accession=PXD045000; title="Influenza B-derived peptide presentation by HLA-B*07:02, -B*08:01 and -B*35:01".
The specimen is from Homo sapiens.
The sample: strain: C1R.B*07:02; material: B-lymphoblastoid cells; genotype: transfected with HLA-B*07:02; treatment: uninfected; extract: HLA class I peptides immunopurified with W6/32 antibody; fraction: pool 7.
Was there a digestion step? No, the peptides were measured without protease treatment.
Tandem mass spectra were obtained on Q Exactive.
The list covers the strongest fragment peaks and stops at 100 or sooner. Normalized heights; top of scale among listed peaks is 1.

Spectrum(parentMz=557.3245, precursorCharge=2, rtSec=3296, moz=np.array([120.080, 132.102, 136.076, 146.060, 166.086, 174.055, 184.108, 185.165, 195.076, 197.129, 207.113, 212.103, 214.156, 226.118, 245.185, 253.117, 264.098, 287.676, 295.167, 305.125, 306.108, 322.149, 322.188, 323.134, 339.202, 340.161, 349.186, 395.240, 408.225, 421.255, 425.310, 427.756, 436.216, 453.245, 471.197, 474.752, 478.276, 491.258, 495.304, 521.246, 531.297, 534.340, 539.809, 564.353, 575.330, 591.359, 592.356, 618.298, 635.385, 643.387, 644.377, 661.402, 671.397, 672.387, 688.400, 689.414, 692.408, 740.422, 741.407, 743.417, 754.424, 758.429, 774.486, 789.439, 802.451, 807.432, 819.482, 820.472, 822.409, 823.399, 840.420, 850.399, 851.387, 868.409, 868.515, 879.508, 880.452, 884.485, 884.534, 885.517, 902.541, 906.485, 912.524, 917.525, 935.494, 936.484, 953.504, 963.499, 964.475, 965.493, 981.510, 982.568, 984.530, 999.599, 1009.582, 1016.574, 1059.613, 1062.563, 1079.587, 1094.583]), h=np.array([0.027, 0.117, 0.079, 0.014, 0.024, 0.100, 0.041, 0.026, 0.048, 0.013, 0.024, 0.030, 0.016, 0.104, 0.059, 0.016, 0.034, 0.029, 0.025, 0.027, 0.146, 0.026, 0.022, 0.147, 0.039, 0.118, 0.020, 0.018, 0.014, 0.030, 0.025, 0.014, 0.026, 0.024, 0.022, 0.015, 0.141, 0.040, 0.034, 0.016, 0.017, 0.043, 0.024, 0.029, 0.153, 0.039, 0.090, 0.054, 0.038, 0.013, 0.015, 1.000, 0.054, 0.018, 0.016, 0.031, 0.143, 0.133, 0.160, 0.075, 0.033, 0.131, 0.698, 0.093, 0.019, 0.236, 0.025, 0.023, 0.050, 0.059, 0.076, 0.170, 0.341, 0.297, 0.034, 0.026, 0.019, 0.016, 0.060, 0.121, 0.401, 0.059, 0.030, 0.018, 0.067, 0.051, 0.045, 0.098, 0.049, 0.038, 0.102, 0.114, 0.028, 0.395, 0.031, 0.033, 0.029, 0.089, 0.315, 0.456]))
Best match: NPQLPRLYL
Posterior probability: 99%
Modified residues: none
Theoretical neutral mass: 1112.6342 Da
Share of listed intensity explained: 41%
Neutral mass: 1112.634 Da
Peak labels:
m/z 132.102: y1
m/z 295.167: y2
m/z 564.353: y4
m/z 661.402: y5
m/z 774.486: y6
m/z 902.541: y7
m/z 999.599: y8
m/z 212.103: b2
m/z 340.161: b3
m/z 453.245: b4
m/z 819.482: b7
m/z 644.377: y5-NH3
m/z 885.517: y7-NH3
m/z 982.568: y8-NH3
m/z 195.076: b2-NH3
m/z 322.149: b3-H2O
m/z 323.134: b3-NH3
m/z 436.216: b4-NH3
m/z 802.451: b7-NH3
m/z 184.108: a2
m/z 339.202: internal-PQL
m/z 495.304: internal-QLPR
m/z 592.356: internal-PQLPR
m/z 136.076: imm Y